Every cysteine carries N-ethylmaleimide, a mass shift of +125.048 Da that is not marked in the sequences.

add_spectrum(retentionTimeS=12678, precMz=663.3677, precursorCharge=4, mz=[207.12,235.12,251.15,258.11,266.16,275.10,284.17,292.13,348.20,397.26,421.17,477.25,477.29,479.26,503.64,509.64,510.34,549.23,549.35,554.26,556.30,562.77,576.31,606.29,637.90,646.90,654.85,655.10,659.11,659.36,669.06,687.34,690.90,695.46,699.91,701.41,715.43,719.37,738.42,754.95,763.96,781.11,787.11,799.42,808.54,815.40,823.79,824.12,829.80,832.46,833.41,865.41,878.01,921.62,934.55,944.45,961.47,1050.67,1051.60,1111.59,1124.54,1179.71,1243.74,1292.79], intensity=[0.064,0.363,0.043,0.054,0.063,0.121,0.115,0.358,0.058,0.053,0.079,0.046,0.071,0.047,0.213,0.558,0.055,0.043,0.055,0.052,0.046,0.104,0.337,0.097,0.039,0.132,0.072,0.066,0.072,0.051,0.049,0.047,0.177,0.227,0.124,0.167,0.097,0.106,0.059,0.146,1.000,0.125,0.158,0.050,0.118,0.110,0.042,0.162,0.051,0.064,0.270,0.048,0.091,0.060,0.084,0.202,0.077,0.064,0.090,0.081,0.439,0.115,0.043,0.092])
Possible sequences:
1) YQEQPHLLDPHLEELLGKLLHK (high, 90%)
Chemical formula: C122H192N32O34; Monoisotopic mass: 2649.4279 Da; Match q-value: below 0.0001
Assignments: {"int(PH-28)": 207.12, "int(PH)": 235.12, "int(HL)": 251.15, "int(QE)": 258.11, "y2-18": 266.16, "b2-17": 275.10, "y2": 284.17, "b2": 292.13, "int(PHL)": 348.20, "y3": 397.26, "b3": 421.17, "int(PHLE)": 477.25, "y12^3+": 477.29, "int(HLLD)": 479.26, "y13^3+": 509.64, "y4": 510.34, "b4": 549.23, "b9-17^2+": 554.26, "b9^2+": 562.77, "int(PHLLD)": 576.31, "int(PHLEE)": 606.29, "y11-18^2+": 637.90, "y11^2+": 646.90, "parent-17^4+": 659.11, "parent-17^4+ isotope": 659.36, "y17^3+": 669.06, "y6": 695.46, "y18^3+": 701.41, "y12^2+": 715.43, "int(PHLEEL)": 719.37, "y13-18^2+": 754.95, "y13^2+": 763.96, "y20^3+": 787.11, "y7": 808.54, "y21^3+": 829.80, "b14^2+": 865.41, "y15^2+": 878.01, "y8": 921.62, "y16^2+": 934.55, "y9": 1050.67, "y18^2+": 1051.60, "b9": 1124.54, "y10": 1179.71, "y11": 1292.79}

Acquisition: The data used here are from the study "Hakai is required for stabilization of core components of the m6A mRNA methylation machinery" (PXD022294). Biological source: Drosophila melanogaster. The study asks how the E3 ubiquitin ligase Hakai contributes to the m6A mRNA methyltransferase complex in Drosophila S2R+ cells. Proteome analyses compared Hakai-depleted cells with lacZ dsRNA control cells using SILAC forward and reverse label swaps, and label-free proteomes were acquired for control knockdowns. Conditions of this sample: strain: S2R+; material: cells; genotype: control knockdown (lacZ dsRNA). The digesting enzyme was trypsin. Instrument and fragmentation method: Q Exactive Plus, HCD.